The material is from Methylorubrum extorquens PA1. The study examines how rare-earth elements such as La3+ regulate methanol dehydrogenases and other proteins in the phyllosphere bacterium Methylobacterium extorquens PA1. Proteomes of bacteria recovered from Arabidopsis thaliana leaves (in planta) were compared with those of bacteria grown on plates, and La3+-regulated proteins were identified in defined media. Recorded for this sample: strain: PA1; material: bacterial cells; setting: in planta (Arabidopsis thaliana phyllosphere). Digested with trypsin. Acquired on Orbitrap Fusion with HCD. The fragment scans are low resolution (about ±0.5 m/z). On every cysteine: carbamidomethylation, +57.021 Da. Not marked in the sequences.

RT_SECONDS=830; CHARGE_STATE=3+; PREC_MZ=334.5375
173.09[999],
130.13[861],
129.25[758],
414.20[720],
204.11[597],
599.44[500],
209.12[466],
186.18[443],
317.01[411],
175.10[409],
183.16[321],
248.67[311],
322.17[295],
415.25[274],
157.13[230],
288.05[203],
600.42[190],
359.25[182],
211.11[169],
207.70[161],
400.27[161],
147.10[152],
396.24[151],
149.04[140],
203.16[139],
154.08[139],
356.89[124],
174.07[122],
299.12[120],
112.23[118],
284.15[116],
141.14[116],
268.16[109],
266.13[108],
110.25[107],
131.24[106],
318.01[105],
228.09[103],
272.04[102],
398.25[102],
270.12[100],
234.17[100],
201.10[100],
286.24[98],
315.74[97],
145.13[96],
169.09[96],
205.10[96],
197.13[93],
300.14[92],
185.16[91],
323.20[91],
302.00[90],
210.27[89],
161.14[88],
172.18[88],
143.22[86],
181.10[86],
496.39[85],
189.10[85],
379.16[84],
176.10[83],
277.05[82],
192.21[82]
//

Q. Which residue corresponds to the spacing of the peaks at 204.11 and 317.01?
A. Between the peaks lies a gap of 112.90, matching leucine or isoleucine (L/I), for which the residue mass is 113.08.

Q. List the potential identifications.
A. TTSLGKPIGK
Reliability: 99%

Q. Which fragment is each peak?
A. 147.10: y1, 175.10: a2, 186.18: y2-H2O, 203.16: b2, 204.11: y2, 317.01: y3, 356.89: y7++, 414.20: y4, 415.25: y4 13C, 599.44: y6, 600.42: y6 13C

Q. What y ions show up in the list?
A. y1, y2, y3, y4, y6 and y7.

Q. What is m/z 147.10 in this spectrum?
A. m/z 147.10 represents y1, namely the last residue (K), charge 1+.

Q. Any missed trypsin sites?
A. No missed sites.

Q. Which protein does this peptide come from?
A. Putative PQQ-linked dehydrogenase (TK0001_4166, A0A2N9ATZ4), residues 234 to 243 (not unique: other genes encoding it, 1).